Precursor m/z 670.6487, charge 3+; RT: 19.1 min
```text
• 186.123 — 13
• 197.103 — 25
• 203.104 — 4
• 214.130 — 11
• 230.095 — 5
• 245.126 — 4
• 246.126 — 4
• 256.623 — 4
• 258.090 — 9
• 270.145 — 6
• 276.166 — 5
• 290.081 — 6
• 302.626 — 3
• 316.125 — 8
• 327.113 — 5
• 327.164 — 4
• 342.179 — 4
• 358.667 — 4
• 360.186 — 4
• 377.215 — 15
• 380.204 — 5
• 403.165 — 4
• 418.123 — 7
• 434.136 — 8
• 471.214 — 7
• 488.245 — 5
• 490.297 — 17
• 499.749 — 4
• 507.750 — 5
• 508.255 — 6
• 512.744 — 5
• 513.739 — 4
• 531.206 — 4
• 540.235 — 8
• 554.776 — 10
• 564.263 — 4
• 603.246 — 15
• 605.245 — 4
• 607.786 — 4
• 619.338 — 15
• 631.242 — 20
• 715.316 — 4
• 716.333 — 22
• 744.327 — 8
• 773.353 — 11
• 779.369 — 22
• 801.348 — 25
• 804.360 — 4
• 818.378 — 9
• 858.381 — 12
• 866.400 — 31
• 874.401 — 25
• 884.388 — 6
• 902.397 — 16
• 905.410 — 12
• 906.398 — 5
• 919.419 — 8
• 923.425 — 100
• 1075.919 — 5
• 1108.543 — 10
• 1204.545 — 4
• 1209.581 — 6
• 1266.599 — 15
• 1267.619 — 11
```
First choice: GRPC(+57.02)C(+57.02)IGTK(+57.02)GSC(+57.02)EITTR
Estimated confidence: fairly confident, 90%
Modifications: carbamidomethylation on C4, carbamidomethylation on C5, carbamidomethylation on K9 and carbamidomethylation on C12
Formula: C78H136N28O28S3
Precursor mass error: +0.1 ppm
Matched intensity: 76%
Bond coverage: 13 of 16
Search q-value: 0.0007
From protein: Inactive rhomboid protein 2 (RHBDF2, Q6PJF5)
Residues: 597-613
Taxon: Homo sapiens
Order not shown by the fragments: G1-R2, P3-C4, T16-R17
Peak identities: {"y8": 923.425, "y7": 866.400, "b7": 801.348, "b2-17": 197.103, "a8": 874.401, "a6": 716.333, "y6": 779.369, "b5": 631.242, "y4": 490.297, "b8": 902.397, "y5": 619.338, "y11": 1266.599, "a5": 603.246, "y3": 377.215, "y8-18": 905.410, "b2": 214.130, "a7": 773.353, "y9": 1108.543, "y9^2": 554.776, "internal-PC(+57.02)": 258.090, "internal-GSC(+57.02)E": 434.136, "b5^2": 316.125, "b6": 744.327, "internal-PC(+57.02)C(+57.02)": 418.123, "b4": 471.214, "internal-C(+57.02)E": 290.081, "b8-18": 884.388, "y10": 1209.581, "y8-17": 906.398, "y2": 276.166, "internal-PC(+57.02)-28": 230.095, "internal-PC(+57.02)C(+57.02)I": 531.206, "internal-TT": 203.104, "b10-17^2": 564.263, "internal-C(+57.02)EI": 403.165, "y3-17": 360.186}

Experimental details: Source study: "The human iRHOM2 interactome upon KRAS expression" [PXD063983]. Origin (species): Homo sapiens. The study asks which proteins bind the ADAM17 cofactor iRhom2 when oncogenic KRAS signalling is active. HA-tagged iRhom2, or empty vector as a bait control, was pulled down with anti-HA beads from HEK293T cells co-expressing GFP or KRAS G12V, in three independent experiments. Experimental condition: material: cells (anti-HA immunoprecipitate); genotype: HA-iRhom2 wild type; treatment: KRAS G12V expression; medium: DMEM high glucose with 10% FBS; extract: anti-HA pull-down, on-bead tryptic digest. Proteolysis: trypsin. Fragmentation by HCD; spectra measured on Q Exactive.